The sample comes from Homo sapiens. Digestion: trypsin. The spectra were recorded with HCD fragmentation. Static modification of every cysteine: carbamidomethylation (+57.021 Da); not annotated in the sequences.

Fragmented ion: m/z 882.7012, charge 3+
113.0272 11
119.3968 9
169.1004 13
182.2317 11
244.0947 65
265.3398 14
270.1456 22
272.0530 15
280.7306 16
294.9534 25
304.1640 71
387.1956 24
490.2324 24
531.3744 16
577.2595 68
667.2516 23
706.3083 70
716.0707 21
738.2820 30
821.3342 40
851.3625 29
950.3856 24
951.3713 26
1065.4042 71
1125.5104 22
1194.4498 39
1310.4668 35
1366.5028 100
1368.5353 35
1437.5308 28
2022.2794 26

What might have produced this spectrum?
{"DQFM(ox)EAITVSAAGDEDEDESGEER": 0.99}

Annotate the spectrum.
1366.5028 -> y12, 1065.4042 -> y9, 304.1640 -> y2, 706.3083 -> y6, 577.2595 -> y5, 244.0947 -> b2, 821.3342 -> y7, 1194.4498 -> y10, 738.2820 -> b6, 851.3625 -> b7, 1437.5308 -> y13, 950.3856 -> y8, 490.2324 -> y4, 667.2516 -> b5

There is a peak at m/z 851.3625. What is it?
m/z 851.3625 = b7; the first 7 residues (DQFMEAI), charge 1+.

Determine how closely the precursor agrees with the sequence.
The theoretical value, m/z 882.6926, yields a relative error of +9.8 ppm.

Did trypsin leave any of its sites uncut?
Zero missed sites.

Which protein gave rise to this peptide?
Sodium/calcium exchanger 3 (SLC8A3, P57103), residues 700 to 723.